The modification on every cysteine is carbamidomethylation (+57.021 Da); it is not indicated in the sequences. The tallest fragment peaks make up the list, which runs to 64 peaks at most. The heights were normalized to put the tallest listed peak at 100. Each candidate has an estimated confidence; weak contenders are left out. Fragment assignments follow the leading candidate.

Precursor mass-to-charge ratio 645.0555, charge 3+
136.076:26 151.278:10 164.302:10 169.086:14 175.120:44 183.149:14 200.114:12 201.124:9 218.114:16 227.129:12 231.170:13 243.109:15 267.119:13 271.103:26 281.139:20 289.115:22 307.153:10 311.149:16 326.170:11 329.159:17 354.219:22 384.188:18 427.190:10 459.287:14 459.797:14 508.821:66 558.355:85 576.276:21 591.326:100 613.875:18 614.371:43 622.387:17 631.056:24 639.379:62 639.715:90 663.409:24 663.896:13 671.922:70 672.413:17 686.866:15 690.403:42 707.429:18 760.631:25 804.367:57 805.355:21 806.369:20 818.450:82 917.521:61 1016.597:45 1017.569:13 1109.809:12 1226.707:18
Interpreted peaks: 175.120: y1, 591.326: y5, 690.403: y6, 818.450: y7, 917.521: y8, 1016.597: y9, 1226.707: y11, 613.875: y11^2, 200.114: b1, 707.429: b6, 354.219: b6^2, 459.287: b8^2, 508.821: b9^2, 558.355: b10^2, 622.387: b11^2, 671.922: b12^2, 169.086: b3-NH3^2, 663.409: b12-NH3^2, 639.379: parent-NH3^3, 639.715: parent-NH3^3 isotope
Best hit: (+43.01)-RGPKPKPLVVQVPTFAR, 99%
Modified residues: carbamylation on the N-terminus | Mass error: +1.3 ppm | Protein: E3 SUMO-protein ligase CBX4 (CBX4, O00257) | Protein positions: 72-88 | Neutral mass: 1932.145 Da

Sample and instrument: The sample analysed here came from Homo sapiens. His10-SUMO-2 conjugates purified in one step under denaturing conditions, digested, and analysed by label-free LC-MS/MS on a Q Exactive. The proteins had been digested by trypsin. Acquired with HCD fragmentation.